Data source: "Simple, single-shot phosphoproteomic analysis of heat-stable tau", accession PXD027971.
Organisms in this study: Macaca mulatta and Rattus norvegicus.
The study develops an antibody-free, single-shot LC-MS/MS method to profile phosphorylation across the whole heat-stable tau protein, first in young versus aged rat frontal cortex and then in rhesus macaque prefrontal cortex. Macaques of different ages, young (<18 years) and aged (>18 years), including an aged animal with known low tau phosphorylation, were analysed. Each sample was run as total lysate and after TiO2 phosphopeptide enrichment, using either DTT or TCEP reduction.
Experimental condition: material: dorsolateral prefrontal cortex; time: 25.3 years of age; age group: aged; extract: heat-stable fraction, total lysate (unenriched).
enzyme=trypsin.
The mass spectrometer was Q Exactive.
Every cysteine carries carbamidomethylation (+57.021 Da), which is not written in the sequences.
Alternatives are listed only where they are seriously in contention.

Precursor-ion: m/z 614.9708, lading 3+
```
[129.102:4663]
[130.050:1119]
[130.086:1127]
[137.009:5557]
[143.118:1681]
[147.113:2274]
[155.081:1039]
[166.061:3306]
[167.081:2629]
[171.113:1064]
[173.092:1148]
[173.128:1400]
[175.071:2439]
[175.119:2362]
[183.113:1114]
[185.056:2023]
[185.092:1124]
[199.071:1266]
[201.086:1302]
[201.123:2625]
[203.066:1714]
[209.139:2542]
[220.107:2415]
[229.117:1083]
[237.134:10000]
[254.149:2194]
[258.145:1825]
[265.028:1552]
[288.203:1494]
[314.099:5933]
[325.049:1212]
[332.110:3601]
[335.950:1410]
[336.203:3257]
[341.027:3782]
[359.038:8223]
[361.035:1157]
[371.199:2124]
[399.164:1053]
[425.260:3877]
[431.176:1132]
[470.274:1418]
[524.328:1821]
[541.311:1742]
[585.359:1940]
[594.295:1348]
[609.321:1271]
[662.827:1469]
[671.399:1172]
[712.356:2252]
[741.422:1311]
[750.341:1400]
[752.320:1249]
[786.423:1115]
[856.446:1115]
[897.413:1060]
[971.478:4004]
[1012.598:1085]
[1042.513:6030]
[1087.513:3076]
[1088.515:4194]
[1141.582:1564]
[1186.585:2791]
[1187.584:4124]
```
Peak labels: 129.102 = y1-H2O; 130.086 = y1-NH3; 147.113 = y1; 175.071 = a2; 185.056 = b2-H2O; 203.066 = b2; 258.145 = int. SAV; 314.099 = b3-H2O; 332.110 = b3; 371.199 = y3; 431.176 = b4; 470.274 = y4; 541.311 = y5; 741.422 = y7; 856.446 = y8; 971.478 = y9; 1042.513 = y10; 1141.582 = y11
Leading candidate: DSEVLSAVADDSLAVSHK, fairly confident, 90%
PTMs: none
Calculated mass: 1841.9007 Da
Intensity explained: 30%
Cleavages seen: 12 of 17
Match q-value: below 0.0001
Observed mass: 1841.891 Da
Order taken from the database: D1-S2, L5-A7, S12-L13, S16-H17